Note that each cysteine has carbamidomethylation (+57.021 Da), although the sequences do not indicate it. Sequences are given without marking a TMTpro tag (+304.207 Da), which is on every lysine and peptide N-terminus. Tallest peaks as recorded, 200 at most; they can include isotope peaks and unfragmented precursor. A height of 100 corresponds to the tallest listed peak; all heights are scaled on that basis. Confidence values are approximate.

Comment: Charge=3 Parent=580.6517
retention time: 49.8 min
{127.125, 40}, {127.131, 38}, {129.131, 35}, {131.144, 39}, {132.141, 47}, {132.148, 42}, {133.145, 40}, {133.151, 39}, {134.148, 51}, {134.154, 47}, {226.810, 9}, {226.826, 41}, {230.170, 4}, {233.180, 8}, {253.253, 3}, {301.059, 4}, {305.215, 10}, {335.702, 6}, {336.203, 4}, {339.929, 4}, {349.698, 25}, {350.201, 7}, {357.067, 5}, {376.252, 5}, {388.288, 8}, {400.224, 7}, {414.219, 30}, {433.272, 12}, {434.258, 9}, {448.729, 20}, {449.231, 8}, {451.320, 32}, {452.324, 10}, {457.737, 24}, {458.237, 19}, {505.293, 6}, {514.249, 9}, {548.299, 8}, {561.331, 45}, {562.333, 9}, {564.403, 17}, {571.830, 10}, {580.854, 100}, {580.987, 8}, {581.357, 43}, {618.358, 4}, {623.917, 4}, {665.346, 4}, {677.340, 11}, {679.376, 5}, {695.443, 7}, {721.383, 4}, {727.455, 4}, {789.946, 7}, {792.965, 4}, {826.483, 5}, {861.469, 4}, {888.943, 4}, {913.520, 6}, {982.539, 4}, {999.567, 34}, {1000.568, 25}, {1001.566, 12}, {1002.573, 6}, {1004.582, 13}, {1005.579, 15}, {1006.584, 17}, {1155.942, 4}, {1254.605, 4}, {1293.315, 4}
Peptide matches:
1. GAQHESMMLK, probability 99%
Mods: only the fixed ones
Formula: C62[13C]14H128N16[15N]4O21S2
Calculated monoisotopic mass: 1738.9355 Da
Error: -1.3 ppm
Share of listed intensity explained: 59%
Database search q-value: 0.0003
Source protein: Sodium/glutamate symporter (gltS, Q6MJZ3)
Precursor neutral mass: 1738.933 Da
Assignments: 451.320 [y1], 564.403 [y2], 695.443 [y3], 826.483 [y4], 913.520 [y5], 433.272 [b2], 561.331 [b3], 349.698 [b4^2], 414.219 [b5^2], 457.737 [b6^2], 448.729 [b6-H2O^2], 514.249 [b7-H2O^2], 305.215 [intact tag], 127.125 [tag reporter], 127.131 [tag reporter], 129.131 [tag reporter], 131.144 [tag reporter], 132.141 [tag reporter], 132.148 [tag reporter], 133.145 [tag reporter], 133.151 [tag reporter], 134.148 [tag reporter], 134.154 [tag reporter], 350.201 [b4^2 13C], 449.231 [b6-H2O^2 13C], 452.324 [y1 13C], 458.237 [b6^2 13C], 562.333 [b3 13C]

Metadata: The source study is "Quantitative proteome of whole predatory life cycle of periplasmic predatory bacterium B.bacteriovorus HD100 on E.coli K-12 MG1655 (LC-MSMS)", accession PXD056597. In terms of species, the sample is from Bdellovibrio bacteriovorus HD100. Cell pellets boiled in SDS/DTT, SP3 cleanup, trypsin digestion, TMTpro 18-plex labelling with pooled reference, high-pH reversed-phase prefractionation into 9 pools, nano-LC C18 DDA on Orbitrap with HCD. Sample details: strain: HD100 and K-12 MG1655; material: cell pellet; genotype: wild type; medium: Ca/HEPES buffer. Protease for the digest: trypsin. The data come from Orbitrap Fusion Lumos.